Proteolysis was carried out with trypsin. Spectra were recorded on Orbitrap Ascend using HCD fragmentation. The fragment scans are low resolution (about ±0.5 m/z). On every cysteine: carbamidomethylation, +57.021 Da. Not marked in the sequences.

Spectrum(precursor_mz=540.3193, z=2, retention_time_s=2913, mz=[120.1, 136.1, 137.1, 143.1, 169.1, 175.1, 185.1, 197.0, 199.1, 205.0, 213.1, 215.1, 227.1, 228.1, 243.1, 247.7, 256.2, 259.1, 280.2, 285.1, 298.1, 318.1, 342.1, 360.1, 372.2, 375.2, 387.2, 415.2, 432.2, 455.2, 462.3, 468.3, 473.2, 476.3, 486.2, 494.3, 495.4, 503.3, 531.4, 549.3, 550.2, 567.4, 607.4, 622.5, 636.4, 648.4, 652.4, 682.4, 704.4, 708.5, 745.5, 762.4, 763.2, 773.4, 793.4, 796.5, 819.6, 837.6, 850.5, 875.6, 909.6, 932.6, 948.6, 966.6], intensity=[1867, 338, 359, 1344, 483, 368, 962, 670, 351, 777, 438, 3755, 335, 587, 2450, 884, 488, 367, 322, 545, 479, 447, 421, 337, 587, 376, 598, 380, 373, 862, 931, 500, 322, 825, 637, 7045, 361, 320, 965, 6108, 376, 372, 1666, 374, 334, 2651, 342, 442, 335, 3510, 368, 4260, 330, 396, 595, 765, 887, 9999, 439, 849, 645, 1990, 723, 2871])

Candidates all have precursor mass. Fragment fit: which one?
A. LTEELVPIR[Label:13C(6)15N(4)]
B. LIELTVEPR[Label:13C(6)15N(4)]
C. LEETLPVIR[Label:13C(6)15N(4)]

C
Looking at matched b and y ions, we get 8 for A, 3 for B and 11 for C.

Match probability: 99%
Assignments: [(837.6, "y7"), (494.3, "y4"), (215.1, "a2"), (708.5, "y6"), (966.6, "y8"), (243.1, "b2"), (607.4, "y5"), (531.4, "precursor-H2O^2"), (185.1, "y1"), (819.6, "y7-H2O"), (247.7, "y4^2"), (455.2, "b4-H2O"), (476.3, "y4-H2O"), (948.6, "y8-H2O"), (372.2, "b3"), (298.1, "y2"), (495.4, "y4 M+1"), (280.2, "y2-H2O"), (473.2, "b4")]